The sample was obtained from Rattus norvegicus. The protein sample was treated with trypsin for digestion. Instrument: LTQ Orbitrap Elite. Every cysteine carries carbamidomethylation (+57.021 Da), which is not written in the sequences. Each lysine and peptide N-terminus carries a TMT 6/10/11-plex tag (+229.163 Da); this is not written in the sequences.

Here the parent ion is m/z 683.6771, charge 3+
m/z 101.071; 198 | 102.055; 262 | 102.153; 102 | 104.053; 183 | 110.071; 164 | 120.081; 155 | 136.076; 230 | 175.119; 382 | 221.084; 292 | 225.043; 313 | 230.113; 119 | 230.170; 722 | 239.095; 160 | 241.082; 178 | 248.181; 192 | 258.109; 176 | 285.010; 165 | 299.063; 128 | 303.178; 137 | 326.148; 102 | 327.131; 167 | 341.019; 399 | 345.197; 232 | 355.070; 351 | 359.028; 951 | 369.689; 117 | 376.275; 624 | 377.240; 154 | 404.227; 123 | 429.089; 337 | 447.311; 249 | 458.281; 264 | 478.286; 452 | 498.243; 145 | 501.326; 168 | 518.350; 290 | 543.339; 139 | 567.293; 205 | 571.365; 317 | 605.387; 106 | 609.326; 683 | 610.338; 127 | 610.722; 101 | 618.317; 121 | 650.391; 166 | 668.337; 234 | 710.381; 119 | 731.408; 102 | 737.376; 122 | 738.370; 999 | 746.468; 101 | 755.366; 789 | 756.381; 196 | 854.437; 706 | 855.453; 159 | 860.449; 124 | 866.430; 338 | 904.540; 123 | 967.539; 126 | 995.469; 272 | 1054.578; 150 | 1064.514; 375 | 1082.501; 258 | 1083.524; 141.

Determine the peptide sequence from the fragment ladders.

The precursor, m/z 683.6771 with charge state 3+, has neutral mass 2048.009 Da.

Reading from the C-terminal end, the y series starts at water plus a proton (19.018):
y1 175.119: +156.101 = R
y2 303.178: +128.059 = Q
y3 404.227: +101.049 = T
y4 567.293: +163.066 = Y
y5 668.337: +101.044 = T
y6 755.366: +87.029 = S
y7 854.437: +99.071 = V
Delta mass, final y ion to intact peptide (MH+): 1194.58 = residues left unassigned

The b ladder begins at 1.007 (a proton) and is read from the N-terminus:
b1 377.240: +376.233 = F with the terminal +229.16
b2 478.286: +101.046 = T
b3 609.326: +131.040 = M
b4 738.370: +129.044 = E
b5 866.430: +128.060 = Q
b6 995.469: +129.039 = E
b7 1082.501: +87.032 = S

Given the precursor mass, the b ion at 1082.501 and the y ion at 854.437 break bonds that are 113.09 apart: L/I

The match is the peptide FTMEQESLVSTYTQR. Its calculated mass is 2048.009 Da. These steps cannot tell L from I.

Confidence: 99%
Marked peaks:
738.370	b4
755.366	y6
230.170	whole tag
854.437	y7
609.326	b3
478.286	b2
175.119	y1
866.430	b5
995.469	b6
102.055	Imm-E
1082.501	b7
668.337	y5
136.076	Imm-Y
567.293	y4
101.071	Imm-Q
104.053	Imm-M
120.081	Imm-F
377.240	b1
303.178	y2
404.227	y3